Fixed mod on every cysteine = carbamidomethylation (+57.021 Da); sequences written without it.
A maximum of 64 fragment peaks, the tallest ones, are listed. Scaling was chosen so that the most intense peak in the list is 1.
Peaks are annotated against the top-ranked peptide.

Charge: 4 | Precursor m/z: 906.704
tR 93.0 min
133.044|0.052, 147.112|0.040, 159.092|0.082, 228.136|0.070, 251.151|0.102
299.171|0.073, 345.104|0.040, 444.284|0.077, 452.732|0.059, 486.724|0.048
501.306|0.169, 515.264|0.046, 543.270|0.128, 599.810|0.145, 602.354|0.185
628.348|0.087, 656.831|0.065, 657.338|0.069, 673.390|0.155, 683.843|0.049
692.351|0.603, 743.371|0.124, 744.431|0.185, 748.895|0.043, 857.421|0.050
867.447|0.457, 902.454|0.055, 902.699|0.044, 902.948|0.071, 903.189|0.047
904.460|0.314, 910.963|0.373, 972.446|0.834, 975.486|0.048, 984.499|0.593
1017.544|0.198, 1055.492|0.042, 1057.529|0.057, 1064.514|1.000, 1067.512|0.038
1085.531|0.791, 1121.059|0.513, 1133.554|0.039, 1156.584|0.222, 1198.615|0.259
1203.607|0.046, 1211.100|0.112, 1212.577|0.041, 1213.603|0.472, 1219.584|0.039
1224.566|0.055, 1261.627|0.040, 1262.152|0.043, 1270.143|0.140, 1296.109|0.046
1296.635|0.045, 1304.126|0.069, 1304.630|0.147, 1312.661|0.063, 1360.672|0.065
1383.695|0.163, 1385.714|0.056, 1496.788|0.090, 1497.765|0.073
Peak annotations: 147.112 y1+ +K; 444.284 y4+ +PSI; 501.306 y5+ +G; 602.354 y6+ +T; 673.390 y7+ +A; 744.431 y8+ +A; 904.460 y9+ +C; 452.732 y9++; 1017.544 y10+ +L; 683.843 y12++ +YW; 867.447 y15++ +PNR; 910.963 y16++ +S; 984.499 y17++ +F; 1064.514 y18++ +C; 1121.059 y19++ +L; 1156.584 y20++ +A; 1213.603 y21++ +N; 1270.143 y22++ +I; 251.151 b2+ +HL; 515.264 b4+ +YT; 628.348 b5+ +L; 743.371 b6+ +D; 857.421 b8+ +GG; 972.446 b9+ +D; 486.724 b9++; 1085.531 b10+ +I; 543.270 b10++; 1198.615 b11+ +I; 599.810 b11++; 1312.661 b12+ +N; 656.831 b12++; 1383.695 b13+ +A; 692.351 b13++; 1496.788 b14+ +L; 748.895 b14++; 902.454 b16++ +CF; 1211.100 b21++; 1304.126 b22++ +W; 1360.672 b23++ +L; 975.486 y17-H2O++; 1261.627 y22-NH3++; 1067.512 b10-H2O+; 1057.529 a10+; 228.136 int(IN); 299.171 int(INA); 345.104 int(DGGD); 133.044 immonium C(cam); 159.092 immonium W; 657.338 b12++ 13C; 902.948 b16++ 13C; 1304.630 b22++ 13C
Top candidate: HLYTLDGGDIINALCFSPNRYWLCAATGPSIK
Chance of being right: 99%
PTMs: only the fixed ones | Molecular formula: C163H247N43O47S2 | Theoretical neutral mass: 3622.7701 Da | Cleavages seen: 24 of 31 | Source protein: Small ribosomal subunit protein RACK1 (Rack1, P68040) | Position in protein: 226-257 | Organism: Mus musculus | Observed mass: 3622.787 Da | Residues the ladder does not order: H1-L2, Y3-T4, P18-R20, P29-I31

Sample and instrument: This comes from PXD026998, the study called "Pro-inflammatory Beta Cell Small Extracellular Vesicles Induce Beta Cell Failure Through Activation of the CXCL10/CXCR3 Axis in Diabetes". Sample origin: Mus musculus. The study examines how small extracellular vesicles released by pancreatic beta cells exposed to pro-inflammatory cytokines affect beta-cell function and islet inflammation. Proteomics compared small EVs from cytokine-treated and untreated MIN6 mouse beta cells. The sample: strain: MIN6; material: small extracellular vesicles from beta cells; treatment: pro-inflammatory cytokines. Enzyme used for proteolysis: trypsin. Acquired on Orbitrap Fusion Lumos with HCD.